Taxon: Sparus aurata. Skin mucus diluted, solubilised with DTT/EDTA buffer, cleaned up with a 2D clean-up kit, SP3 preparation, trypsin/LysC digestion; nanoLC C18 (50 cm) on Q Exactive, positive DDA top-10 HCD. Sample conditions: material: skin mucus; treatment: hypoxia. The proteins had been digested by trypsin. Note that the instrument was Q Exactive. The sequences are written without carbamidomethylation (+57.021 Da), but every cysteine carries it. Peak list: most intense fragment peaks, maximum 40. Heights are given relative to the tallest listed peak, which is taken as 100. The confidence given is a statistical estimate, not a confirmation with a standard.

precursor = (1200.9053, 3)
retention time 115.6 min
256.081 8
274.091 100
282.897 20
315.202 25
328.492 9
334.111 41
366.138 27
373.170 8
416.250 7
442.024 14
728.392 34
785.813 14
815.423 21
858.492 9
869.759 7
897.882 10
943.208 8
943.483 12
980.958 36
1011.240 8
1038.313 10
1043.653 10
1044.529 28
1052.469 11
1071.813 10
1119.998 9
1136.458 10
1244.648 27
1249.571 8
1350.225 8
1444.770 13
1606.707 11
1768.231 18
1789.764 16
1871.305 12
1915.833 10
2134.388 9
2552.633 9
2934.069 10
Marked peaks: 315.202 y3, 373.170 GLSD internal, 416.250 y4, 728.392 y7, 815.423 y8, 943.483 y9, 1044.529 y10, 1052.469 b10, 1244.648 y12, 1249.571 b12-NH3, 1444.770 y14
Hits:
1. QLGLSDGEHDLTSDDGSTLSQSLSLTQSPQSTPAK [0.90]
Molecular formula: C148H242N42O62; Calculated mass: 3599.7075 Da; Matched intensity: 29%; Protein's organism: Sparus aurata; Precursor neutral mass: 3599.694 Da; Order taken from the database: Q1-D10, L11-Q21, S22-L23, S24-L25, P29-S31, P33-K35